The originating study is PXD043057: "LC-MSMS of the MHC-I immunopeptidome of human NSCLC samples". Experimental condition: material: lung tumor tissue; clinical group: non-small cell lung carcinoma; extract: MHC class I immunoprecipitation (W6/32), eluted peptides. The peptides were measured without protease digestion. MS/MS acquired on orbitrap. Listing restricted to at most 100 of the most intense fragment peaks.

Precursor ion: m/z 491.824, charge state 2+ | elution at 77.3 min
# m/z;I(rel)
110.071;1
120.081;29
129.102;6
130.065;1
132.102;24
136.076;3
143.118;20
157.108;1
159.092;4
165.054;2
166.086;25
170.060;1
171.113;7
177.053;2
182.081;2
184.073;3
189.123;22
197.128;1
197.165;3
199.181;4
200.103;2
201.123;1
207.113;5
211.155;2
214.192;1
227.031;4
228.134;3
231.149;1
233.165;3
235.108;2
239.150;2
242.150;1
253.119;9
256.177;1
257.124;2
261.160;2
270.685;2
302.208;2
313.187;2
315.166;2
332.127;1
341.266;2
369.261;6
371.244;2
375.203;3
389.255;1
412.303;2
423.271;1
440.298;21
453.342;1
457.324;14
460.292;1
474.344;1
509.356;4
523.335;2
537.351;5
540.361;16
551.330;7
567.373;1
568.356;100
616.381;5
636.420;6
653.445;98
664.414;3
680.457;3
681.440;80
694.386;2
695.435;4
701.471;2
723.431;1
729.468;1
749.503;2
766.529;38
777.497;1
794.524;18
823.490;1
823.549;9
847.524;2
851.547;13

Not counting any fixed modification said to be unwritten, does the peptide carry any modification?
No modifications to list.

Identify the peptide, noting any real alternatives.
RVLAQLLGL [high, 99%]

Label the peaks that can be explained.
y(1) (132.102) | y(2) (189.123) | y(3) (302.208) | b(2) (256.177) | b(3) (369.261) | b(4) (440.298) | b(5) (568.356) | b(6) (681.440) | b(7) (794.524) | b(8) (851.547) | y(2)-18 (171.113) | b(2)-17 (239.150) | b(4)-17 (423.271) | b(5)-17 (551.330) | b(6)-17 (664.414) | b(7)-17 (777.497) | b(7)-17^2 (389.255) | a(3) (341.266) | a(4) (412.303) | a(5) (540.361) | a(6) (653.445) | a(7) (766.529) | a(8) (823.549) | internal AQ (200.103) | internal QL (242.150) | internal LAQ (313.187)